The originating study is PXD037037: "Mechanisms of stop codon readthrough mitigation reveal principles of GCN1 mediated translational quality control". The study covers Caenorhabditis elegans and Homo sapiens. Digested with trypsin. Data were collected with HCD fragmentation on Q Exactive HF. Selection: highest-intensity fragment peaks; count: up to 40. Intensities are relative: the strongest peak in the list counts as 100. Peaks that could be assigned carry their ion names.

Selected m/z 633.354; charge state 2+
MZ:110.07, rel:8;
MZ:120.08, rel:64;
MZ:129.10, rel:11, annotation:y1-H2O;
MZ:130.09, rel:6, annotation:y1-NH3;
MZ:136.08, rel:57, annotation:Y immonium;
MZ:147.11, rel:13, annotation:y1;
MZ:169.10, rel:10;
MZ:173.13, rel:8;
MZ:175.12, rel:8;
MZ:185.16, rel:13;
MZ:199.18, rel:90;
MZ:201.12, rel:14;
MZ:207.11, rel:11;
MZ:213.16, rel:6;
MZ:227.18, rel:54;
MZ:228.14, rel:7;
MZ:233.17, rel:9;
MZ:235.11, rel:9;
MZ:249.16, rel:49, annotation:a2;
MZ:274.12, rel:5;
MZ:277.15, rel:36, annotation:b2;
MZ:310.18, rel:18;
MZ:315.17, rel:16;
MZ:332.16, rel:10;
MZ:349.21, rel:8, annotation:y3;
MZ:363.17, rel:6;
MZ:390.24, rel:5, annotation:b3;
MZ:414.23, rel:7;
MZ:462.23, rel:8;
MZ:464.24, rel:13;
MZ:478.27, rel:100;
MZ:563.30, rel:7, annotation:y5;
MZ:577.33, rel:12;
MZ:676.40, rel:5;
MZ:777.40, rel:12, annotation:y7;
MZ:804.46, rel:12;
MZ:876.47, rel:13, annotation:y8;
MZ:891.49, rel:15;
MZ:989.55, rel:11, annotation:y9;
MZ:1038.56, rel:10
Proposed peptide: LYLVDVVDTTK [99%]
Mods: none
Calculated monoisotopic mass: 1264.6915 Da
Backbone bonds with an ion: 6 of 10
Protein match: Dipeptidyl peptidase family member 2 (dpf-2, Q18253)
Location: 542-552
Observed mass: 1264.693 Da
Residues whose order the peaks leave open: L1-Y2, D5-V6, V7-D8
Apparently also in the isolation window: ILFSGAVVPAYK [z=2] - b2 = 227.18; y2 = 310.18; y4 = 478.27; y5 = 577.33; y6 = 676.40; y8 = 804.46; y9 = 891.49; y10 = 1038.56